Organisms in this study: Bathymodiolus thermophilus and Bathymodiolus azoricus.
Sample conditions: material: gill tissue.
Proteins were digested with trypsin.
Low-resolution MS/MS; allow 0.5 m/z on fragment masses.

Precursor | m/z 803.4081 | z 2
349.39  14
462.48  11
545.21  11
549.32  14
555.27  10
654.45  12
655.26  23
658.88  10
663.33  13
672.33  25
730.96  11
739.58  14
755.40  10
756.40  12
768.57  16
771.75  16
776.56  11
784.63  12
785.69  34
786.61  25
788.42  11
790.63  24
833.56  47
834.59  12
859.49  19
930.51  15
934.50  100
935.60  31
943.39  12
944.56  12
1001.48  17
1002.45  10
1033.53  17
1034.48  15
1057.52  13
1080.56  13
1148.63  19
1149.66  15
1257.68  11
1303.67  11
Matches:
#1 GASNQDVTGLNSITTK: almost certain
PTMs: none; Molecular formula: C65H112N20O27; Theoretical neutral mass: 1604.8006 Da; Matched intensity: 58%; Backbone bonds with an ion: 9 of 15; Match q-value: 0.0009; Observed mass: 1604.802 Da; Order not fixed by the main ion series: G1-A2, S3-Q5, S12-I13, T14-K16
Assignments: 549.32 [y5+], 663.33 [y6+], 776.56 [y7+], 833.56 [y8+], 934.50 [y9+], 1033.53 [y10+], 1148.63 [y11+], 739.58 [y14++], 672.33 [b7+], 943.39 [b10+], 1057.52 [b11+], 1257.68 [b13+], 555.27 [b6-H2O+], 655.26 [b7-NH3+], 755.40 [b8-H2O+], 756.40 [b8-NH3+], 545.21 [a6+], 834.59 [y8+ M+1], 935.60 [y9+ M+1], 1149.66 [y11+ M+1]